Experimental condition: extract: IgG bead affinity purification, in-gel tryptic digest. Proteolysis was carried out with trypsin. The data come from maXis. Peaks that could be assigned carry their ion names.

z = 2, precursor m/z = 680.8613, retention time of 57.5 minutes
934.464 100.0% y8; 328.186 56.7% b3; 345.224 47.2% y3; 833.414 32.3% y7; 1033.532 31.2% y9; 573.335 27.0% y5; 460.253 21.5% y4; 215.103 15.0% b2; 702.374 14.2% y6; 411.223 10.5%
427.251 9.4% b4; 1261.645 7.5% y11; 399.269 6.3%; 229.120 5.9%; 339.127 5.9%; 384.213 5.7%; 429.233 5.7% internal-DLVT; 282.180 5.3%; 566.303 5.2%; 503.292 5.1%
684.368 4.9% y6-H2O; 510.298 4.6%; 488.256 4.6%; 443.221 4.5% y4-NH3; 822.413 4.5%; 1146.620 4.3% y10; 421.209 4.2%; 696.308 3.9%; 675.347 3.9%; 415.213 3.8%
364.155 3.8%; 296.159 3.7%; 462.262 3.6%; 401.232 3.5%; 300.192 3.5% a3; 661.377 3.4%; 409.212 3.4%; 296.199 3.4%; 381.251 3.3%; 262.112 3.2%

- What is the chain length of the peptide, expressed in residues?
  The peptide has 12 residues.

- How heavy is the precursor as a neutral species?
  M = (m/z − 1.00728) × 2 = 1359.708 Da.

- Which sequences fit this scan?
  VDLVTMEIN[Deamidated]GLR, 99%

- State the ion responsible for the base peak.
  Identity of m/z 934.464: y8 - the last 8 residues (TMEINGLR), charge 1+.